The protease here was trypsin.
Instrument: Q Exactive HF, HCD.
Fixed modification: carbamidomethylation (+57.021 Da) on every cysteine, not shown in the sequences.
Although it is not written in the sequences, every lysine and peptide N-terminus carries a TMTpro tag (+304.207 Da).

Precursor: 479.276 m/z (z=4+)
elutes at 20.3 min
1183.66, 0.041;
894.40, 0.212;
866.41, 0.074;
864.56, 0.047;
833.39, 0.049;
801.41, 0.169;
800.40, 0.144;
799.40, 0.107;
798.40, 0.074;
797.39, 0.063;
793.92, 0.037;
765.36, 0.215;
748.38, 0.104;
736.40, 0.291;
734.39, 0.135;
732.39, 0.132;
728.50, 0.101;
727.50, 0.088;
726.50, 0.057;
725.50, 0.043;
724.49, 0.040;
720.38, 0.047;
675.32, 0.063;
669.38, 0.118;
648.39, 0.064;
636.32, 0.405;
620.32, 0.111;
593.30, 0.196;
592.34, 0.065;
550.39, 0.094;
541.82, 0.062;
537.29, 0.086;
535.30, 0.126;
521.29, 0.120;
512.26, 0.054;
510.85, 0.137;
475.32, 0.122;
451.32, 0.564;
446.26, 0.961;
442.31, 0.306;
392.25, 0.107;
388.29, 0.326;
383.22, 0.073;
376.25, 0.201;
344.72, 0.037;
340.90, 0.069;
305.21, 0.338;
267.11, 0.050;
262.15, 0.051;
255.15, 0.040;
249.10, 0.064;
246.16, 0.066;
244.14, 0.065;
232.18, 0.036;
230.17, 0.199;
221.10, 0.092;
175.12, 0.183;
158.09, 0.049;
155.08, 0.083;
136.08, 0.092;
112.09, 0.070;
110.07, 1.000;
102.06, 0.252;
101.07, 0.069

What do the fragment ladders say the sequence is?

Precursor at m/z 479.276 and 4+, hence neutral mass 1913.075 Da.

b series read N-terminus first; origin at a proton (1.007):
b1 392.25: +391.24 = S with the terminal +304.21
b2 521.29: +129.04 = E
b3 636.32: +115.03 = D
b4 765.36: +129.04 = E
b5 894.40: +129.04 = E
From the final b ion to the whole peptide (MH+ minus water): 1001.67 = a gap that this step does not resolve

Sequence with mass gaps: SEDEE<1001.67>.

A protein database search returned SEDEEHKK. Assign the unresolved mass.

Gap 1001.67 -> HK[TMTpro]K[TMTpro] (1001.663)
Its calculated mass is 1913.068 Da, and the precursor gives 1913.075.

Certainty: firm
Peak annotations: 102.06 imm E, 110.07 imm H, 305.21 whole tag, 340.90 y3(3+), 392.25 b1, 442.31 y2(2+), 451.32 y1, 510.85 y3(2+), 521.29 b2, 636.32 b3, 732.39 b7(2+), 765.36 b4, 866.41 a5, 894.40 b5